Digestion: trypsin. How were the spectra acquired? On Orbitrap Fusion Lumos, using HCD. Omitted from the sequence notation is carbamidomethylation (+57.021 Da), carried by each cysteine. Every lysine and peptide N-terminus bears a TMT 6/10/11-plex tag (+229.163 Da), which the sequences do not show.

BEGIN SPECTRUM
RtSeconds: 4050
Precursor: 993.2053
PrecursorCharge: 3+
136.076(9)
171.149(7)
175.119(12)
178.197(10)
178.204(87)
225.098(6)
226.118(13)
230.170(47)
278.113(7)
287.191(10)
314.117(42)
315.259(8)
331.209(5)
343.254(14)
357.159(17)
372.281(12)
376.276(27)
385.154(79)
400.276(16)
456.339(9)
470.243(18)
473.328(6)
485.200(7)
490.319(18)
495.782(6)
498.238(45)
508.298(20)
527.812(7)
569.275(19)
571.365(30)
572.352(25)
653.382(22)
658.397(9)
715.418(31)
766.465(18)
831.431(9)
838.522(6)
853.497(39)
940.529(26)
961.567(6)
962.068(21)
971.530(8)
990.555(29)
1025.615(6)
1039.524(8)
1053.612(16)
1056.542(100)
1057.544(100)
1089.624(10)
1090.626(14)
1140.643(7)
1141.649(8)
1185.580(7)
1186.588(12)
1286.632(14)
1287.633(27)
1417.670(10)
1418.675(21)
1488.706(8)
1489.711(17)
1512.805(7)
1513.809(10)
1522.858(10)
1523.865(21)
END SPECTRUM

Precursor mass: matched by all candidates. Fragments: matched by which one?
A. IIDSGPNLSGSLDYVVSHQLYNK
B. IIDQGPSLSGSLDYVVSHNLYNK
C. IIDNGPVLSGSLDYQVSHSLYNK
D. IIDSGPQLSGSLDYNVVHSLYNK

Option D. Matched b and y ions: 9 for A, 12 for B, 10 for C and 17 for D.

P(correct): 99%
Ion assignments:
* 376.276 = y1
* 490.319 = y2
* 653.382 = y3
* 766.465 = y4
* 853.497 = y5
* 990.555 = y6
* 495.782 = y6^2
* 1089.624 = y7
* 343.254 = b1
* 456.339 = b2
* 571.365 = b3
* 658.397 = b4
* 715.418 = b5
* 940.529 = b7
* 1053.612 = b8
* 1140.643 = b9
* 1512.805 = b13
* 315.259 = a1
* 1025.615 = a8
* 136.076 = Y immonium
* 230.170 = cleaved tag
* 1090.626 = y7+i
* 1141.649 = b9+i
* 1513.809 = b13+i